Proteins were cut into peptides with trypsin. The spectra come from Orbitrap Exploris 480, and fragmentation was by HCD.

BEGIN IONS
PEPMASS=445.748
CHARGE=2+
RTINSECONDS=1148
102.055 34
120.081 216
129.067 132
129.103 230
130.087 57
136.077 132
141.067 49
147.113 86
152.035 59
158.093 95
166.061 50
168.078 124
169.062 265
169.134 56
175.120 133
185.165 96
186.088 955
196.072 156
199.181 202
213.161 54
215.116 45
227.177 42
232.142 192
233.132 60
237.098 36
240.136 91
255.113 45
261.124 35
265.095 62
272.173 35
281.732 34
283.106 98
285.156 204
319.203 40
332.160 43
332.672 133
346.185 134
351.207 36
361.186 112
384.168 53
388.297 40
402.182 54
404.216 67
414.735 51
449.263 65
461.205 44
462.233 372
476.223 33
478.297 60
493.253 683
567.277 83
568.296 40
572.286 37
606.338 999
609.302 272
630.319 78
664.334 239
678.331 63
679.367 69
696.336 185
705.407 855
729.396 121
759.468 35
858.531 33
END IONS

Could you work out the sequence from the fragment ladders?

From precursor m/z 445.748 and charge 2+, the neutral mass comes to 889.481 Da.

The y series is read from the C-terminus and starts from water plus a proton (19.018):
y1 175.120: +156.102 = R
y2 232.142: +57.022 = G
y3 346.185: +114.043 = N
y4 493.253: +147.068 = F
y5 606.338: +113.085 = L/I
y6 705.407: +99.069 = V
Step from the last y ion to MH+: 185.08 = perhaps A + N, or G + Q (order unknown)

b ladder as read from the N-terminus, with a proton (1.007) as the base:
b2 186.088: +185.081 = perhaps A + N, or G + Q (order unknown)
b3 285.156: +99.068 = V

Putting the steps together: [185.081]VLFNGR. This is not a full sequence. Leu and Ile weigh the same, so both are written L.

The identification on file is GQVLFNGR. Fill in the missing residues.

- GQ: calculated 185.080, observed 185.081
Calculated mass 889.477 Da; observed 889.481 Da.

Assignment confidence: 0.99
Annotation: imm. F (120.081), a(2) (158.093), b(2)-H2O (168.078), b(2)-NH3 (169.062), y(1) (175.120), internal VL-CO (185.165), b(2) (186.088), internal VL (213.161), y(2)-NH3 (215.116), y(2) (232.142), b(3) (285.156), y(3) (346.185), y(4)-NH3 (476.223), y(4) (493.253), y(5) (606.338), y(6) (705.407)